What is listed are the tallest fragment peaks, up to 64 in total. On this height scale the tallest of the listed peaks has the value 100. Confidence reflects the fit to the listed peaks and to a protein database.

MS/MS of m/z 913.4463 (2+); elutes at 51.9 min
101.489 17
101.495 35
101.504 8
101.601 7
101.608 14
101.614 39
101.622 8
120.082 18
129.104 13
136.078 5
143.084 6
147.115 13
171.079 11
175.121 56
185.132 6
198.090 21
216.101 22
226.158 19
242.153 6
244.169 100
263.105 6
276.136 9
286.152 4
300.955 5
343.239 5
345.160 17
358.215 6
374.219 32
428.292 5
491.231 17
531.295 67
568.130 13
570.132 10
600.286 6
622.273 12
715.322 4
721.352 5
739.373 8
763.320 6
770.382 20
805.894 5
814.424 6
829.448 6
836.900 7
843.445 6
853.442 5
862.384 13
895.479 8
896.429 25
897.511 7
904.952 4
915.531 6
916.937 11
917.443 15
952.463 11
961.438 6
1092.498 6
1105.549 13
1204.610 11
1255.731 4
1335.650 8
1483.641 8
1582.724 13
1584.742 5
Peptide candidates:
  [Carbamidomethyl]-GTFQMVFDHYEAVPK	leaning, 70%
Assignments:
244.169  y2
216.101  b2
198.090  b2-18
226.158  y2-18
120.082  immonium F
345.160  b3-18
491.231  b4
1582.724  b13
129.104  y1-18
147.115  y1
1105.549  y9
622.273  b5
1204.610  y10
1335.650  y11
1483.641  b12
843.445  y7
805.894  y13(2+)
721.352  b6
343.239  y3
136.078  immonium Y

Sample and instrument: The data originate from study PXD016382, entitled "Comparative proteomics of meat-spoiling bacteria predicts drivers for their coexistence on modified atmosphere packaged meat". Sample conditions: material: bacterial cells; medium: meat simulation medium; time: exponential growth phase. Enzyme used for proteolysis: trypsin. Spectra from Q Exactive HF-X, fragmentation method HCD.